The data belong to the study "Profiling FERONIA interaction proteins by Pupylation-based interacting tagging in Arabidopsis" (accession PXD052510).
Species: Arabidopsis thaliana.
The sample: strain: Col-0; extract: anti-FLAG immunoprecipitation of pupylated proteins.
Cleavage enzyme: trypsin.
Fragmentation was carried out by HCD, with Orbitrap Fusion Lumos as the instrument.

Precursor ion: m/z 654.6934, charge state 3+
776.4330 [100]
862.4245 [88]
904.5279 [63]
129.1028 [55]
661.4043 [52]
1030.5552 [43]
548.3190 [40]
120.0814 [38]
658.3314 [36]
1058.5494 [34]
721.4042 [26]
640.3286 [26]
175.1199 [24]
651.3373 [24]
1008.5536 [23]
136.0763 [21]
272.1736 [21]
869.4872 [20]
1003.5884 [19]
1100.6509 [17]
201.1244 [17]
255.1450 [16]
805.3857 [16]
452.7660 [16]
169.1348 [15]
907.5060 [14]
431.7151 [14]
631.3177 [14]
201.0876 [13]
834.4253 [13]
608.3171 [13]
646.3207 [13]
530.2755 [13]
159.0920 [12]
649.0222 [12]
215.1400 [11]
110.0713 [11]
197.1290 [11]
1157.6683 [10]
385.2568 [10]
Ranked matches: {"RPFEQFGPVKDIYLPR": "near certain, 99%"}
Elemental formula: C93H140N24O23
Theoretical neutral mass: 1961.0523 Da
Precursor neutral mass: 1961.058 Da
Residues the ladder does not order: R1-E4
Matched peaks: y(6)+ = 776.4330 | b(7)+ = 862.4245 | y(7)+ = 904.5279 | y(5)+ = 661.4043 | a(9)+ = 1030.5552 | y(4)+ = 548.3190 | immonium F = 120.0814 | b(5)+ = 658.3314 | b(9)+ = 1058.5494 | b(5)-H2O+ = 640.3286 | y(1)+ = 175.1199 | b(11)++ = 651.3373 | immonium Y = 136.0763 | y(2)+ = 272.1736 | y(8)+ = 1003.5884 | y(9)+ = 1100.6509 | y(2)-NH3+ = 255.1450 | y(7)++ = 452.7660 | int(PV-CO) = 169.1348 | b(7)++ = 431.7151 | a(7)+ = 834.4253 | b(4)+ = 530.2755 | prec-NH3+++ = 649.0222 | int(PV) = 197.1290 | y(10)+ = 1157.6683 | y(3)+ = 385.2568